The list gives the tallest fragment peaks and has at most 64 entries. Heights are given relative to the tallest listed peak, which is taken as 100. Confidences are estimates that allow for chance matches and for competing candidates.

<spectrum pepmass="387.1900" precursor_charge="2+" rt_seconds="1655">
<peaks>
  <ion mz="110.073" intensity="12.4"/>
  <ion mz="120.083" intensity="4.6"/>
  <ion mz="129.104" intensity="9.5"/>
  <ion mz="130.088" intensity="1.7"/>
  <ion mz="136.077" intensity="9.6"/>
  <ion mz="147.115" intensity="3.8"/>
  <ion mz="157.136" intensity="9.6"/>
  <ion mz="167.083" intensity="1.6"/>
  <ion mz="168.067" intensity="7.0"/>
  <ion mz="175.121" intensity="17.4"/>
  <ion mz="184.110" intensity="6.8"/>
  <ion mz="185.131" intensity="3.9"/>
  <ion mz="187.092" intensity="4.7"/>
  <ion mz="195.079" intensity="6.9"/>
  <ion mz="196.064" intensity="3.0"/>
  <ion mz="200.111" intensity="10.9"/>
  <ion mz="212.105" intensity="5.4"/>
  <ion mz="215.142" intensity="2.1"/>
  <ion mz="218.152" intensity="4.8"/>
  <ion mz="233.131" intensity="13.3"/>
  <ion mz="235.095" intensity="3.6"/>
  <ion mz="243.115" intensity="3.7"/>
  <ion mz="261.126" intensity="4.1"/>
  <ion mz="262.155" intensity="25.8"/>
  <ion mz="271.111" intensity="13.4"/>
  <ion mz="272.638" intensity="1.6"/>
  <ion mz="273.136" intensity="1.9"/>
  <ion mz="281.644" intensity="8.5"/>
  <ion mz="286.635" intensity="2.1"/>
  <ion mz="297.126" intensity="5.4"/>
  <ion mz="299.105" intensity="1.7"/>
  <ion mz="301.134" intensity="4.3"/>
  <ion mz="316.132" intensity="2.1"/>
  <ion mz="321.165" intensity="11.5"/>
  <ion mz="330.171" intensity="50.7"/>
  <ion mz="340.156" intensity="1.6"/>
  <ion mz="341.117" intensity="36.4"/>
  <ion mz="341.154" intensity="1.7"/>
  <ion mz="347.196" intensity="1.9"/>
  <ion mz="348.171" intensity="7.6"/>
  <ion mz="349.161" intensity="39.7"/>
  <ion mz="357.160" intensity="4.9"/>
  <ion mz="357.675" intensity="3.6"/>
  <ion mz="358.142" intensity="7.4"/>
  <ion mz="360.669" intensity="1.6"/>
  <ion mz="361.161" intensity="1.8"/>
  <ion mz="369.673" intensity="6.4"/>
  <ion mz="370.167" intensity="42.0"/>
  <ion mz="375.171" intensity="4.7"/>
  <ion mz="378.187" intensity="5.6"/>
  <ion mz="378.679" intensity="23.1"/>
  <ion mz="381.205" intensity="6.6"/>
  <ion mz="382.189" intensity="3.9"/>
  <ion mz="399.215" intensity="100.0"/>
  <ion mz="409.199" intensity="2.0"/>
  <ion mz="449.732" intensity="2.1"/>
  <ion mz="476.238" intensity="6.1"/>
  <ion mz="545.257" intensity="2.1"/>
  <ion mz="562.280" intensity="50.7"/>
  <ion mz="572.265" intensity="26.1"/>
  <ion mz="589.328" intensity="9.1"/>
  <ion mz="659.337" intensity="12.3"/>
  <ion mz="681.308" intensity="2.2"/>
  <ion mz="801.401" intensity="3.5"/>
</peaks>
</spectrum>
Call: NPYHSR, 98%
Elemental formula: C33H48N12O10
Theoretical neutral mass: 772.3616 Da
Precursor error: +4.9 ppm
Matched intensity: 58%
Bonds covered: 5 of 5
Protein's organism: Homo sapiens
Observed mass: 772.365 Da
Annotated peaks: 110.07 immonium H | 136.08 immonium Y | 175.12 y1+ | 184.11 a2+ | 195.08 b2-NH3+ | 212.11 b2+ | 233.13 internal PY-CO | 261.13 internal PY | 262.16 y2+ | 272.64 y4-H2O++ | 273.14 internal YH-CO | 281.64 y4++ | 301.13 internal YH | 321.17 y5-H2O++ | 330.17 y5++ | 357.16 b3-H2O+ | 358.14 b3-NH3+ | 375.17 b3+ | 378.19 parent-H2O++ | 378.68 parent-NH3++ | 381.21 y3-H2O+ | 382.19 y3-NH3+ | 399.22 y3+ | 545.26 y4-NH3+ | 562.28 y4+ | 659.34 y5+

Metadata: The biological material was derived from Homo sapiens. The method of fragmentation was HCD.